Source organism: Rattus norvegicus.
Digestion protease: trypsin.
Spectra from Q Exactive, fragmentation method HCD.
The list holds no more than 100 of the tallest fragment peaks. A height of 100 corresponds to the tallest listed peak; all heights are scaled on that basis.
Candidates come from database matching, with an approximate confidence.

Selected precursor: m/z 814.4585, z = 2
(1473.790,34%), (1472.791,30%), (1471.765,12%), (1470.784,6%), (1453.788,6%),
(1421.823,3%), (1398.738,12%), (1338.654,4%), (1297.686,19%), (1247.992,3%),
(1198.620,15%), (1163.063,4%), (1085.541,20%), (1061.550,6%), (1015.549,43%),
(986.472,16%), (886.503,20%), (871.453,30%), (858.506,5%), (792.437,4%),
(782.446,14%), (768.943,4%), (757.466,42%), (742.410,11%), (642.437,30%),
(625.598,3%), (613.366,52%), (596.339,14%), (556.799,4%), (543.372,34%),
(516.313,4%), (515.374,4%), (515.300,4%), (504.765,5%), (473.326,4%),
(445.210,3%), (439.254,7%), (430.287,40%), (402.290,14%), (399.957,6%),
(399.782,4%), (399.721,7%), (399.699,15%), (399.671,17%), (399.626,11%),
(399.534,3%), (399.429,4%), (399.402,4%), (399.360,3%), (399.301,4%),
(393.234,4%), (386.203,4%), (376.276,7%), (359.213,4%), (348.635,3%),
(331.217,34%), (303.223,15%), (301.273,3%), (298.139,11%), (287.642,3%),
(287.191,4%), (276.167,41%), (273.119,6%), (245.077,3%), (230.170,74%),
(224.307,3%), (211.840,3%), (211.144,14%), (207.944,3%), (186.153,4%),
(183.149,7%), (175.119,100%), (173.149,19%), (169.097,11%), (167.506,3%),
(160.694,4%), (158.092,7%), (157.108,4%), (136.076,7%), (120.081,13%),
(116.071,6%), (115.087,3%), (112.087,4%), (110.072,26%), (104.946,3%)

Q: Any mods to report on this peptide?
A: Yes, list a TMT 6/10/11-plex tag on the N-terminus.

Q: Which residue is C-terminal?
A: Arginine, written R.

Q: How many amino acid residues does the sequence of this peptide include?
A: Its length is 12 residues.

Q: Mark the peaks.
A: [(112.087, "Imm-R-NH3"), (157.108, "y1-H2O"), (158.092, "y1-NH3"), (175.119, "y1"), (183.149, "PL-CO internal"), (211.144, "PL internal"), (230.170, "tag ion"), (245.077, "DE internal"), (273.119, "y2-NH3"), (303.223, "a1"), (331.217, "b1"), (386.203, "y3-NH3"), (402.290, "a2"), (430.287, "b2"), (439.254, "PLLD internal"), (515.374, "a3"), (516.313, "y4"), (543.372, "b3"), (596.339, "y5-NH3"), (613.366, "y5"), (642.437, "b4"), (742.410, "y6"), (757.466, "b5"), (858.506, "a6"), (871.453, "y7"), (886.503, "b6"), (986.472, "y8"), (1015.549, "b7"), (1085.541, "y9"), (1198.620, "y10"), (1297.686, "y11"), (1453.788, "b11")]

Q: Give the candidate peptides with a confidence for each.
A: (+229.16)-TVLVDEEPLLDR
Probability: 99%

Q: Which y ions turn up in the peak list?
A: y1, y4, y5, y6, y7, y8, y9, y10 and y11.

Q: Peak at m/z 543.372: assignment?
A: It is b3 at m/z 543.372: the first 3 residues (TVL), charge 1+.